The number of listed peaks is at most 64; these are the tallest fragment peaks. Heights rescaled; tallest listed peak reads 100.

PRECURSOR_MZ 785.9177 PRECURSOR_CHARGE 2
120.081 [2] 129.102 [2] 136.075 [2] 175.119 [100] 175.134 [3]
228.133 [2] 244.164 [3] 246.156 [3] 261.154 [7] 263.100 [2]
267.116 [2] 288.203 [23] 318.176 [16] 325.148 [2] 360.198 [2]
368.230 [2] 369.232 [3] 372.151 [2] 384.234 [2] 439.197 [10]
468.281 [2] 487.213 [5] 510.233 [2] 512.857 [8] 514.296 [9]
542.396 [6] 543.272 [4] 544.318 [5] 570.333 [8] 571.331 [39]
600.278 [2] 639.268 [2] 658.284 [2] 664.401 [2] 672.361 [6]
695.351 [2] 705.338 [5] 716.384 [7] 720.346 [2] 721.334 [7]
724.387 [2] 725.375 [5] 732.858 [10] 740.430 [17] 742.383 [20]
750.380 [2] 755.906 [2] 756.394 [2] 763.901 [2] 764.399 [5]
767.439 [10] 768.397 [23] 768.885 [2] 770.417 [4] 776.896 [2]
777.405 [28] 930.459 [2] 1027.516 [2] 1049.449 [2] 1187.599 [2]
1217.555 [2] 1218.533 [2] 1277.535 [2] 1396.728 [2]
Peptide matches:
#1 INRKEEQEQLQR: 98%
Chemical formula: C64H111N23O23 | Monoisotopic mass: 1569.8223 Da | Precursor error: -0.9 ppm | Observed mass: 1569.821 Da | Order not shown by the fragments: I1-N2, K4-E5, Q7-E8, Q9-Q11
Ions assigned:
y1	175.119
y4	544.318
y7	930.459
y9	1187.599
y10²⁺	672.361
b2	228.133
b3	384.234
b6	770.417
b8	1027.516
b11	1396.728
parent-NH3²⁺	777.405

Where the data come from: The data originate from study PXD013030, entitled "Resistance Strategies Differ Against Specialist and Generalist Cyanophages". The sample: organism: Synechococcus; treatment: cyanophage infection. Protein cleavage by trypsin. These are HCD spectra acquired on Q Exactive.